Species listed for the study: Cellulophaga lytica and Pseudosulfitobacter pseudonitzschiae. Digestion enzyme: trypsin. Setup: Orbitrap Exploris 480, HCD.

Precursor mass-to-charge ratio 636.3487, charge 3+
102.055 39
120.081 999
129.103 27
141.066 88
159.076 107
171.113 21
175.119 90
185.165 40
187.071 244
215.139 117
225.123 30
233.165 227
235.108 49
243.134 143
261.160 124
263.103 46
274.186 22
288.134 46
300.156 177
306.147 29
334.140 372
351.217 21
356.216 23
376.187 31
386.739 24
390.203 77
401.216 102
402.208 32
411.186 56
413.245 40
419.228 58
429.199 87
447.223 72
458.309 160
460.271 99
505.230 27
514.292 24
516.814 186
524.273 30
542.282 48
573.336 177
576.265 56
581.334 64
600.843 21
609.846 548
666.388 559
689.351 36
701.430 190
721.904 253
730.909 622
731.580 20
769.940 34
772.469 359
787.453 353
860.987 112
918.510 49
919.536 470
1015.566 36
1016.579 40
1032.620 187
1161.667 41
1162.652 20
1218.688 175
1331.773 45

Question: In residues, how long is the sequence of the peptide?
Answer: 17 amino acid residues.

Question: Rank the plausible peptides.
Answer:
* ADFLELGELFAKDALVR (0.99)

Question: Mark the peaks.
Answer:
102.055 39 imm. E
120.081 999 imm. F
129.103 27 unassigned
141.066 88 unassigned
159.076 107 a2
171.113 21 internal-LG
175.119 90 y1
185.165 40 unassigned
187.071 244 b2
215.139 117 internal-LE-CO
225.123 30 internal-LE-H2O
233.165 227 internal-FL-CO
235.108 49 internal-DF-CO
243.134 143 internal-LE
261.160 124 internal-FL
263.103 46 internal-DF
274.186 22 y2
288.134 46 unassigned
300.156 177 internal-ELG
306.147 29 a3
334.140 372 b3
351.217 21 y6++
356.216 23 internal-LEL
376.187 31 internal-DFL
386.739 24 y7++
390.203 77 internal-FLE
401.216 102 unassigned
402.208 32 unassigned
411.186 56 unassigned
413.245 40 unassigned
419.228 58 a4
429.199 87 internal-ELGE
447.223 72 b4
458.309 160 y4
460.271 99 y8++
505.230 27 internal-DFLE
514.292 24 unassigned
516.814 186 y9++
524.273 30 unassigned
542.282 48 unassigned
573.336 177 y5
576.265 56 b5
581.334 64 y10++
600.843 21 y11-H2O++
609.846 548 y11++
666.388 559 y12++
689.351 36 b6
701.430 190 y6
721.904 253 y13-H2O++
730.909 622 y13++
731.580 20 unassigned
769.940 34 unassigned
772.469 359 y7
787.453 353 y14++
860.987 112 y15++
918.510 49 unassigned
919.536 470 y8
1015.566 36 unassigned
1016.579 40 unassigned
1032.620 187 y9
1161.667 41 y10
1162.652 20 unassigned
1218.688 175 y11
1331.773 45 y12

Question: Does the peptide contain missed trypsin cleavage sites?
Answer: 1 skipped, after K12.

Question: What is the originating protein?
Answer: succinate dehydrogenase (Celly_1407, F0RHX0, Cellulophaga lytica), residues 590 to 606.

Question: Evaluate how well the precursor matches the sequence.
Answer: The calculated m/z is 636.3473, so the error is +2.2 ppm.

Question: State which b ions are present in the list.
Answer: b2, b3, b4, b5 and b6.